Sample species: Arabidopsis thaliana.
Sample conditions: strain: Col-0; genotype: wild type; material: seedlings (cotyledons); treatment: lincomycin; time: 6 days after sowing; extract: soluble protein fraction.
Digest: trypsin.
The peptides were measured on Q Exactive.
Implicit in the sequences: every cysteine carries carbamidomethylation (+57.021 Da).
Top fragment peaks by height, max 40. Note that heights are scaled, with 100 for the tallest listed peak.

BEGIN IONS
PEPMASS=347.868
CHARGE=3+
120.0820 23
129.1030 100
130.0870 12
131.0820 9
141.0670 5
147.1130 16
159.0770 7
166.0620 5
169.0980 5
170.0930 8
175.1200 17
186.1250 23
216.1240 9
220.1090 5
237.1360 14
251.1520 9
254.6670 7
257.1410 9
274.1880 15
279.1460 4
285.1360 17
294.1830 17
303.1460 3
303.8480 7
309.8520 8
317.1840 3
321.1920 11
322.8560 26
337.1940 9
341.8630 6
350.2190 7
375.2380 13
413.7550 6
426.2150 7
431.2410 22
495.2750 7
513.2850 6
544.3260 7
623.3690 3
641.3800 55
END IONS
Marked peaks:
| m/z | ion |
|---|---|
| 129.1030 | y1-H2O |
| 641.3800 | y5 |
| 120.0820 | F immonium |
| 431.2410 | y3 |
| 294.1830 | y2 |
| 147.1130 | y1 |
| 130.0870 | y1-NH3 |
| 321.1920 | y5++ |
| 216.1240 | y3++ |
| 309.8520 | y8+++ |
| 544.3260 | y4 |
| 495.2750 | PLHF internal |
| 341.8630 | precursor-H2O+++ |
| 413.7550 | y7++ |
Assignment: GGTGKPLHFK, 99%
Monoisotopic mass: 1040.5767 Da; Share of listed intensity explained: 55%; From protein: Peptidyl-prolyl cis-trans isomerase CYP18-3 (CYP18-3, P34790); Species: Arabidopsis thaliana; Precursor neutral mass: 1040.582 Da